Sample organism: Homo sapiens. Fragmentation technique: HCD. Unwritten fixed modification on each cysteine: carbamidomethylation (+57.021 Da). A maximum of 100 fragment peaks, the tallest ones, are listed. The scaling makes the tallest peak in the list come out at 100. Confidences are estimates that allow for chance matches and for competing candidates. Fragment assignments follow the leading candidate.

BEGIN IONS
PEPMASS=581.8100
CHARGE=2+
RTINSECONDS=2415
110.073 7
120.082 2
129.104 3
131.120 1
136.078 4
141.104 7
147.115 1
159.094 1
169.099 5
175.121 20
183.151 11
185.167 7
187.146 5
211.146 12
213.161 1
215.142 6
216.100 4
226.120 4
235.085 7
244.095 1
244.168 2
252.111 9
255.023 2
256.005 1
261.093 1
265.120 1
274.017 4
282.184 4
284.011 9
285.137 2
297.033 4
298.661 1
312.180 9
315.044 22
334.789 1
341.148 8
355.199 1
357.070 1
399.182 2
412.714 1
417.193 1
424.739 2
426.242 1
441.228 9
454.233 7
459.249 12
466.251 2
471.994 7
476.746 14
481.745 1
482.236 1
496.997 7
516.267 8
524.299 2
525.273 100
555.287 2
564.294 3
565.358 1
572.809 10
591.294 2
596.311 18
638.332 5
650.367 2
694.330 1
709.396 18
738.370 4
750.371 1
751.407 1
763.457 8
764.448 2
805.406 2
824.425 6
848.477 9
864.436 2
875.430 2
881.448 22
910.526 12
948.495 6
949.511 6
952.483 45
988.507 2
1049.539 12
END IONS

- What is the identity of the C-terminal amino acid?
  Arginine, symbol R.

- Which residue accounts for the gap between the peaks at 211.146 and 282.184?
  Between the peaks lies a gap of 71.038, matching alanine (A), for which the residue mass is 71.037.

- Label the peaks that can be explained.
  - y9(2+), 525.27
- y8, 952.48
- y7, 881.45
- y1, 175.12
- y5, 709.40
- y4, 596.31
- y8(2+), 476.75
- y9, 1049.54
- b2, 211.15
- y3, 459.25
- a2, 183.15
- p-18(2+), 572.81
- y7(2+), 441.23
- y2, 312.18
- y9-18(2+), 516.27
- int PAGD, 341.15
- b5, 454.23
- int PA-28, 141.10
- imm. H, 110.07
- y6, 824.43
- int PA, 169.10
- b3, 282.18
- int PAG, 226.12
- int PAGDLH, 591.29
- b9, 988.51
- int HF, 285.14
- imm. F, 120.08
- y5(2+), 355.20
- int AGD, 244.10
- a5, 426.24
- y6(2+), 412.71

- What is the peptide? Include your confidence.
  {"LPAGDLHFHR": "fairly high"}